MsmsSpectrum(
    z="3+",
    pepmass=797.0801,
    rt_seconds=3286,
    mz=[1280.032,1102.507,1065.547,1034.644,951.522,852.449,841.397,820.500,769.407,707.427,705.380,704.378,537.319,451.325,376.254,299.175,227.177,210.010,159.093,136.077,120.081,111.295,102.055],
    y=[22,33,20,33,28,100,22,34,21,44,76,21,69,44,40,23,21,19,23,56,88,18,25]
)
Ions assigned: y1 451.325, y10^2 769.407, b1 376.254, b4 705.380, b5 852.449, b6 951.522, b7 1065.547, imm. E 102.055, imm. F 120.081, imm. Y 136.077
Best hit: (+304.21)-AAEEFVNVYYTTMDK(+304.21) 0.90
Mods: a TMTpro tag on the N-terminus and a TMTpro tag on K15
Elemental formula: C96[13C]14H167N19[15N]4O33S
Intensity explained: 57%
Backbone bonds with an ion: 6 of 14
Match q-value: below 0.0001
Taxon: Mus musculus

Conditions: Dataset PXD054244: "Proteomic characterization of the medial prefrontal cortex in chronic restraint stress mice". Organism(s): Mus musculus. Sample details: material: medial prefrontal cortex. Enzymatic digestion was performed using trypsin. Acquired on Orbitrap Fusion Lumos.